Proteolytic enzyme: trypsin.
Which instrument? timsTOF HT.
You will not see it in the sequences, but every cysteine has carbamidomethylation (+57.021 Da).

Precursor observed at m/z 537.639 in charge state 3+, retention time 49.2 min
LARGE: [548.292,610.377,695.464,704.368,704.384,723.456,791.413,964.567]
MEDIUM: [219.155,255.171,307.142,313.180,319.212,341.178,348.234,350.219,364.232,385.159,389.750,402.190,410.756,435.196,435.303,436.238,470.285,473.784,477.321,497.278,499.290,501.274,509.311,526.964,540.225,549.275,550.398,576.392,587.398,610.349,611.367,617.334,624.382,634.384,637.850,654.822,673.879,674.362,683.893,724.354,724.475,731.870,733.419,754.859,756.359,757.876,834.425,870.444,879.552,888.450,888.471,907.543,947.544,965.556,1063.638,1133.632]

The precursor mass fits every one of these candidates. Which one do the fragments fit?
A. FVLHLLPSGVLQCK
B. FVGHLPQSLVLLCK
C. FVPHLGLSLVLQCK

A, which is FVLHLLPSGVLQCK. b and y ions matched in the spectrum: 14 for A, 1 for B and 5 for C.

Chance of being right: 99%
Peaks accounted for: [(307.142, "y2"), (350.219, "internal VLH"), (364.232, "internal LHL"), (410.756, "b7++"), (435.196, "y3"), (473.784, "b9-H2O++"), (477.321, "internal LHLL"), (497.278, "b4"), (501.274, "y9++"), (548.292, "y4"), (610.377, "b5"), (617.334, "y11-H2O++"), (673.879, "y12-H2O++"), (695.464, "a6"), (704.368, "y6"), (723.456, "b6"), (791.413, "y7"), (870.444, "y8-H2O"), (879.552, "a8"), (888.471, "y8"), (907.543, "b8"), (964.567, "b9"), (1063.638, "b10")]